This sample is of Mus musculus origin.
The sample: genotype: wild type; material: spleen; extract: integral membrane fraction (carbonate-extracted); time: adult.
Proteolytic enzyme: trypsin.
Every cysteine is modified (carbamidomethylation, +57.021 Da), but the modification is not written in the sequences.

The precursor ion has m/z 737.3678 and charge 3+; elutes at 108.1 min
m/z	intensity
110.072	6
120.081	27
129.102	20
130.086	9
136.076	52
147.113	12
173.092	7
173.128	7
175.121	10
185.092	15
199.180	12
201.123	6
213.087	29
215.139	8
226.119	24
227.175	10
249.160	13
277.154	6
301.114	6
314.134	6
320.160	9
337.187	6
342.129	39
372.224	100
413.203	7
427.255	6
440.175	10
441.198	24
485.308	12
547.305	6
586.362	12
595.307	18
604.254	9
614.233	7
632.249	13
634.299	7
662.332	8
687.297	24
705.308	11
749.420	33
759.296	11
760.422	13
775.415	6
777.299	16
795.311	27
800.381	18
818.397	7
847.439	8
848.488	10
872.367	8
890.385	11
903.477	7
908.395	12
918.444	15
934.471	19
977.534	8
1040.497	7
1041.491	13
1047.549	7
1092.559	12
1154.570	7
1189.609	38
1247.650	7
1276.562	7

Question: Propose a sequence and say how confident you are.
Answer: TTEDGQYIIPDEVYTIPQK
Match confidence: 0.99

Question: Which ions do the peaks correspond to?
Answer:
- 147.113: y1
- 372.224: y3
- 485.308: y4
- 586.362: y5
- 749.420: y6
- 848.488: y7
- 977.534: y8
- 1092.559: y9
- 1189.609: y10
- 595.307: y10++
- 632.249: b6
- 795.311: b7
- 908.395: b8
- 129.102: y1-H2O
- 130.086: y1-NH3
- 185.092: b2-H2O
- 314.134: b3-H2O
- 614.233: b6-H2O
- 777.299: b7-H2O
- 890.385: b8-H2O
- 604.254: a6
- 199.180: int II-CO
- 213.087: int PD
- 215.139: int TI
- 226.119: int PQ
- 227.175: int II
- 249.160: int YI-CO
- 277.154: int YI
- 301.114: int DGQ
- 342.129: int PDE
- 441.198: int PDEV
- 705.308: int PDEVYT
- 136.076: Y immonium

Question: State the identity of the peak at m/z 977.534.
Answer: m/z 977.534 is y8: the last 8 residues (EVYTIPQK), charge 1+.

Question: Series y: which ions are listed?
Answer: y1, y3, y4, y5, y6, y7, y8, y9 and y10.

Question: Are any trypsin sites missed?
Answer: No, none.

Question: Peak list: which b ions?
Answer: b6, b7 and b8.